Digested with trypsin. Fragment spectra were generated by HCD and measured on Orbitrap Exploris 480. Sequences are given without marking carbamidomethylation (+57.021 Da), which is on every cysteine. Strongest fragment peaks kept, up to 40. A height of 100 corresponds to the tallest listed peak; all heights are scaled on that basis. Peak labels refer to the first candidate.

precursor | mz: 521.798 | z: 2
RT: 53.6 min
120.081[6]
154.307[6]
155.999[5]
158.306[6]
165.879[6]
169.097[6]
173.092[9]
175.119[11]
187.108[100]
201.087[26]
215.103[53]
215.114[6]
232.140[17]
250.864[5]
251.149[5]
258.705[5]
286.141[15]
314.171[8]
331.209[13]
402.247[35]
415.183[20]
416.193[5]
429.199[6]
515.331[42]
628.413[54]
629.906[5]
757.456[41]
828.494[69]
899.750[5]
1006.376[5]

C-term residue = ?
R (arginine).

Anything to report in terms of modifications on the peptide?
No.

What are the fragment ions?
mz,ion
173.092,internal-AE-28
175.119,y1
187.108,a2
201.087,internal-AE
215.103,b2
215.114,y2-17
232.140,y2
286.141,b3
314.171,internal-AEL
331.209,y3
402.247,y4
415.183,b4
515.331,y5
628.413,y6
757.456,y7
828.494,y8

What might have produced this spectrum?
DVAELIAVGR
Confidence: confident, 99%

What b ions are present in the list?
b2, b3 and b4.

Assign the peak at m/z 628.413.
Peak m/z 628.413 -> y6: the last 6 residues (LIAVGR), charge 1+.

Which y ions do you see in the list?
y1, y2, y3, y4, y5, y6, y7 and y8.

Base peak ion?
The signal at m/z 187.108 corresponds to a2, namely the first 2 residues (DV), charge 1+, minus CO.